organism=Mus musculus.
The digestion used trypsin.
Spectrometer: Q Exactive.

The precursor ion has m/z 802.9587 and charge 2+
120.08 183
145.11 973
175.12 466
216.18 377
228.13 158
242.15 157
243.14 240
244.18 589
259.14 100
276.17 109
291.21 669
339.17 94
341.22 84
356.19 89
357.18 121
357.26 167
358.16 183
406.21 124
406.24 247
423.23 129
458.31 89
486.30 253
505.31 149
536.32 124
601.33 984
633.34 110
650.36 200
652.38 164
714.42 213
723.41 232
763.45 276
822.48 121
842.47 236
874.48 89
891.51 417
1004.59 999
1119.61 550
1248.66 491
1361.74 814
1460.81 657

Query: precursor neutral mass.
1603.903 Da, calculated as (m/z − 1.00728) × 2.

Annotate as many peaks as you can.
175.12: y1 +R | 276.17: y2 +T | 423.23: y3 +F | 536.32: y4 +L | 650.36: y5 +N | 763.45: y6 +L | 891.51: y7 +Q | 1004.59: y8 +I | 1119.61: y9 +D | 1248.66: y10 +E | 1361.74: y11 +L | 244.18: b1 +[iTRAQ4plex]-V | 357.26: b2 +L | 486.30: b3 +E | 601.33: b4 +D | 714.42: b5 +I | 842.47: b6 +Q | 259.14: y2-NH3 | 406.21: y3-NH3 | 633.34: y5-NH3 | 874.48: y7-NH3 | 216.18: a1 | 458.31: a3 | 228.13: int. LN | 242.15: int. IQ | 341.22: int. LNL | 356.19: int. QLN | 357.18: int. DIQ | 358.16: int. LED | 120.08: immonium F | 145.11: whole tag

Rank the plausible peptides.
* [iTRAQ4plex]-VLEDIQLNLFTR	0.99

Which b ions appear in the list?
b1, b2, b3, b4, b5 and b6.

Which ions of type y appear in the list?
y1, y2, y3, y4, y5, y6, y7, y8, y9, y10 and y11.

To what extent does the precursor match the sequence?
Referenced to the computed m/z of 802.9600, the error is -1.7 ppm.